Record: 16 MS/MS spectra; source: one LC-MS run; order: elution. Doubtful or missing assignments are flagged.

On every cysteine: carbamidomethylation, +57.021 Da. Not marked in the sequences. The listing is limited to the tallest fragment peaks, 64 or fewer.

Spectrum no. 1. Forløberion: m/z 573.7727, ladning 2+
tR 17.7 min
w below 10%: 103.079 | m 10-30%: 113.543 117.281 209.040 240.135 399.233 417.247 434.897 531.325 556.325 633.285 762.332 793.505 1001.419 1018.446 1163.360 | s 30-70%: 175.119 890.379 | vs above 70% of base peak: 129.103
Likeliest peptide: KQQEEEAER
Probability: 99%
Mass error: -0.4 ppm | Share of listed intensity explained: 43% | From protein: Unconventional myosin-VI (MYO6, Q9UM54) | Species: Homo sapiens | Residues whose order the peaks leave open: E5-E8
Identified fragments:
mz,ion
175.119,y1
633.285,y5
762.332,y6
890.379,y7
1018.446,y8
1001.419,y8-NH3
240.135,b2-NH3

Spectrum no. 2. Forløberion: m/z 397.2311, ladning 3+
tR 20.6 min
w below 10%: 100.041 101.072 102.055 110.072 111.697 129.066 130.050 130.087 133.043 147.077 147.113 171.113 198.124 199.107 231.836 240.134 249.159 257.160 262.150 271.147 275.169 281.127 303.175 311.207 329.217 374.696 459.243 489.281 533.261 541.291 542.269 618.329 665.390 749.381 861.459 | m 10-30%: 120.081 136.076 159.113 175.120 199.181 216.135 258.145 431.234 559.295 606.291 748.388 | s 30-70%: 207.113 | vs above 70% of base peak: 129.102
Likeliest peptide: SKILSKEEQK
Probability: 99%
Mass error: +0.1 ppm | Share of listed intensity explained: 51% | From protein: Mitochondrial inner membrane m-AAA protease component paraplegin (SPG7, Q9UQ90) | Species: Homo sapiens | Residues whose order the peaks leave open: S1-K2, S5-K6
Identified fragments:
mz,ion
147.113,y1
275.169,y2
533.261,y4
748.388,y6
374.696,y6 2+
861.459,y7
431.234,y7 2+
216.135,b2
329.217,b3
129.102,y1-H2O
130.087,y1-NH3
257.160,y2-H2O
258.145,y2-NH3
198.124,b2-H2O
199.107,b2-NH3
311.207,b3-H2O
101.072,Imm-Q
102.055,Imm-E

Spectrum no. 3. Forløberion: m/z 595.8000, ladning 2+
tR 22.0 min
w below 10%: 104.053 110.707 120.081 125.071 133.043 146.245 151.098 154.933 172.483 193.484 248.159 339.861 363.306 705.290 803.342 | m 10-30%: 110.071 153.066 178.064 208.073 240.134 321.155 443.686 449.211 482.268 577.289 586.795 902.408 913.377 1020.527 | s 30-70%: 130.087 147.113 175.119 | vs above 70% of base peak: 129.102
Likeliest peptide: no reliable match

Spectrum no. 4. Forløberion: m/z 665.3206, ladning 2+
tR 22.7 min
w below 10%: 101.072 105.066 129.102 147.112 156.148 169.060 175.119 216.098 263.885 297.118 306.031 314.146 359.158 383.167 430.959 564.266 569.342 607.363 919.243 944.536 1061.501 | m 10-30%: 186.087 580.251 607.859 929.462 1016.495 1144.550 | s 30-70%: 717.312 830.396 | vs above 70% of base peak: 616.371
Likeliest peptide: GQQSVLHCSGTR
Probability: 99%
Mass error: +0.8 ppm | Share of listed intensity explained: 55% | From protein: Kinesin-like protein KIF12 (KIF12, Q96FN5) | Species: Homo sapiens | Residues whose order the peaks leave open: G1-Q2, C8-T11
Identified fragments:
mz,ion
175.119,y1
580.251,y5
717.312,y6
359.158,y6 2+
830.396,y7
929.462,y8
1016.495,y9
1144.550,y10
186.087,b2
314.146,b3
564.266,y10-NH3 2+
169.060,b2-NH3
297.118,b3-NH3
383.167,b4-H2O
216.098,int QS
101.072,Imm-Q

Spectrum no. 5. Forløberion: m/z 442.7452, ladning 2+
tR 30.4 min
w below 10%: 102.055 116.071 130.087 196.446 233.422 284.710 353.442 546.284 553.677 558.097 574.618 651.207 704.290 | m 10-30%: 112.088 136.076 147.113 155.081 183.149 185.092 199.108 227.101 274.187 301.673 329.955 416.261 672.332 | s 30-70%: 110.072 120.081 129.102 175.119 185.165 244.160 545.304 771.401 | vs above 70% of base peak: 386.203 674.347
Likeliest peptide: LPEEIQR
Probability: 90%
Mass error: -0.5 ppm | Share of listed intensity explained: 52% | From protein: Mannosyl-oligosaccharide 1,2-alpha-mannosidase IA (MAN1A1, P33908) | Species: Homo sapiens | Residues whose order the peaks leave open: I5-Q6
Identified fragments:
mz,ion
175.119,y1
416.261,y3
545.304,y4
674.347,y5
771.401,y6
386.203,y6 2+
183.149,a2
199.108,int PE-CO
227.101,int PE
102.055,Imm-E
112.088,Imm-R-NH3

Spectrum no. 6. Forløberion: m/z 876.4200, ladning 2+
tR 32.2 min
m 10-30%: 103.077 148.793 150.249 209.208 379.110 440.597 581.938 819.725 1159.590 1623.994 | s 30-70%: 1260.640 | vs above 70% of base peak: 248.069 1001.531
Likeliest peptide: SCMLTGTPESVQSAKR
Probability: 90%
Mass error: -5.0 ppm | Share of listed intensity explained: 59% | From protein: Far upstream element-binding protein 1 (FUBP1, Q96AE4) | Species: Homo sapiens | Residues whose order the peaks leave open: S1-C2, G6-T7, P8-R16
Identified fragments:
mz,ion
1001.531,y9
1159.590,y11
1260.640,y12
248.069,b2
379.110,b3

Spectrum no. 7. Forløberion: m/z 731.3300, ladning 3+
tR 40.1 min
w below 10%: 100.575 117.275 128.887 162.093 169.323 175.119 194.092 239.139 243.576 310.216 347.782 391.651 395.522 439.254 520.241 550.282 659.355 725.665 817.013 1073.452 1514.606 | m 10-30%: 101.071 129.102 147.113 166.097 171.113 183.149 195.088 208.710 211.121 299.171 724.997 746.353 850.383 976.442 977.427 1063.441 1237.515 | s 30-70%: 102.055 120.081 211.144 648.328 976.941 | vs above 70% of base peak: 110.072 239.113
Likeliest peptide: no reliable match

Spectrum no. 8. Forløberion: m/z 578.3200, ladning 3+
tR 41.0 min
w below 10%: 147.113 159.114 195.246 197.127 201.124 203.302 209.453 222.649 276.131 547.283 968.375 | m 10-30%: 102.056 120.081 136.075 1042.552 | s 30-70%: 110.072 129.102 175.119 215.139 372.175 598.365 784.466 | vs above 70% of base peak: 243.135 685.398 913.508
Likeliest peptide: no peptide assigned

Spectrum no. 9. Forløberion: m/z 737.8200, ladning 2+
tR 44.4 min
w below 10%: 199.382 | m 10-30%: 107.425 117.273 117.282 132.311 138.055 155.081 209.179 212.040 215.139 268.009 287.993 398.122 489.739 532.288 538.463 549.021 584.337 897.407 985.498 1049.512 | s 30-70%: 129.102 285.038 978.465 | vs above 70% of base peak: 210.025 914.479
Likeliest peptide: no confident match

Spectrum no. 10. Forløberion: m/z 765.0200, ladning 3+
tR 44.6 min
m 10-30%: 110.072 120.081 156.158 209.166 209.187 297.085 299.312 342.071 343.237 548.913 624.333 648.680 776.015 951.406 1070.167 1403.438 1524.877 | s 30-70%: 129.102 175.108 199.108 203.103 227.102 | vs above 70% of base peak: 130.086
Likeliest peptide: unknown

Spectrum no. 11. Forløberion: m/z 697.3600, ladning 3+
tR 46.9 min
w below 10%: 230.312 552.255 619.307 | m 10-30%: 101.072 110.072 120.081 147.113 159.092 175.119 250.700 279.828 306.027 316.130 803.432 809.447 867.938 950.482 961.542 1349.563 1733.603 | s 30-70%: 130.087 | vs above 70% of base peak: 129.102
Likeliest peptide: no peptide assigned

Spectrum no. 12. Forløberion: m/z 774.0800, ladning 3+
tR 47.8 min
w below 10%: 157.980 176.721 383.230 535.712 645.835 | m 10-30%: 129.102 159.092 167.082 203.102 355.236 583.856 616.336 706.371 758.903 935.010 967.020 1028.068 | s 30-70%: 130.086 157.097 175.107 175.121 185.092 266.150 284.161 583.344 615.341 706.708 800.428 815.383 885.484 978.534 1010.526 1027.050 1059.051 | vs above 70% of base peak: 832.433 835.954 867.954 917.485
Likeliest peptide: TTPSVVAFTADGERLVGM(ox)PAKR via the M+1 peak
Probability: 90%
Share of listed intensity explained: 76% | Residues whose order the peaks leave open: T9-D11, G12-K21
Identified fragments:
mz,ion
175.121,y1
615.341,y11 2+
758.903,y14 2+
832.433,y15 2+
867.954,y16 2+
917.485,y17 2+
967.020,y18 2+
1010.526,y19 2+
1059.051,y20 2+
203.102,b2
583.344,y11-CH4SO 2+
800.428,y15-CH4SO 2+
835.954,y16-CH4SO 2+
885.484,y17-CH4SO 2+
978.534,y19-CH4SO 2+
185.092,b2-H2O
175.107,a2
129.102,int VG-CO
157.097,int VG
266.150,int PSV-H2O
284.161,int PSV
383.230,int PSVV

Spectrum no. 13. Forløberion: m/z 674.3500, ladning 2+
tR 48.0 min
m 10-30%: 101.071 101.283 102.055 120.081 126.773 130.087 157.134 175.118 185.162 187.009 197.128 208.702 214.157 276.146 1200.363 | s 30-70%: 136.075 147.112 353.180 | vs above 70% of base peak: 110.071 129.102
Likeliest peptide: unassigned

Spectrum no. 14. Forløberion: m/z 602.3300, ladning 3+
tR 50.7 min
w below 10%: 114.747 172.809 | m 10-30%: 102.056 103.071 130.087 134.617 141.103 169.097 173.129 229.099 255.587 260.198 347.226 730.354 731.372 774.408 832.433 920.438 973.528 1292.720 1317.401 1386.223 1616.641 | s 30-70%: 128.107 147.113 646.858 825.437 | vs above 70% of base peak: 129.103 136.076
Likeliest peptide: unidentified

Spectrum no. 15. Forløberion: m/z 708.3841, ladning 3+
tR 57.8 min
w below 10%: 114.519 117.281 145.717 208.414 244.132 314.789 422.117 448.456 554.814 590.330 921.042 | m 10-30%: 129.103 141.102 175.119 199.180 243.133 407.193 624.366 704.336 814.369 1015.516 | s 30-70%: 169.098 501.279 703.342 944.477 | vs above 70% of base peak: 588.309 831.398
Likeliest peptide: PAVDKLLLEEALQDSPQTR
Probability: 99%
Mass error: +1.6 ppm | Share of listed intensity explained: 78% | From protein: DCC-interacting protein 13-beta (APPL2, Q8NEU8) | Species: Homo sapiens | Residues whose order the peaks leave open: P1-A2, V3-L6, L7-E10, P16-T18
Identified fragments:
mz,ion
175.119,y1
501.279,y4
588.309,y5
703.342,y6
831.398,y7
944.477,y8
1015.516,y9
169.098,b2
624.366,b6
554.814,b10 2+
590.330,b11 2+
814.369,y7-NH3
407.193,y7-H2O 2+
141.102,a2
243.133,int LE

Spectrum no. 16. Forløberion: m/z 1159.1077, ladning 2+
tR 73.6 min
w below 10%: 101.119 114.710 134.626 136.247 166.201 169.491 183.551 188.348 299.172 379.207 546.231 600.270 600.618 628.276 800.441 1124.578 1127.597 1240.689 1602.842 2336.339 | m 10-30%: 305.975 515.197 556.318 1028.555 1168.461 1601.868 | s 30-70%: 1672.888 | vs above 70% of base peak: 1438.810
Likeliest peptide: VGCTNIAYPTLVVELMPNGLR
Probability: 90%
Mass error: +1.7 ppm | Share of listed intensity explained: 63% | From protein: Sodium/glucose cotransporter 1 (SLC5A1, P13866) | Species: Homo sapiens | Residues whose order the peaks leave open: V1-I6, P9-T10, L11-V12, V13-E14, L15-M16, P17-R21
Identified fragments:
mz,ion
556.318,y5
800.441,y7
1028.555,y9
1240.689,y11
1438.810,y13
1601.868,y14
1672.888,y15
515.197,b5-NH3
628.276,b6-NH3
299.172,int NIA

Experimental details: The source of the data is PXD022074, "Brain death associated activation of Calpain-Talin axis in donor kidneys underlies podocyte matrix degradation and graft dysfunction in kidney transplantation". The sample was prepared from Homo sapiens. Recorded for this sample: run type: fraction series; material: kidney cortex biopsy, pooled; fraction: gel slice 10. Protein cleavage by trypsin. The mass spectrometer was Q Exactive HF.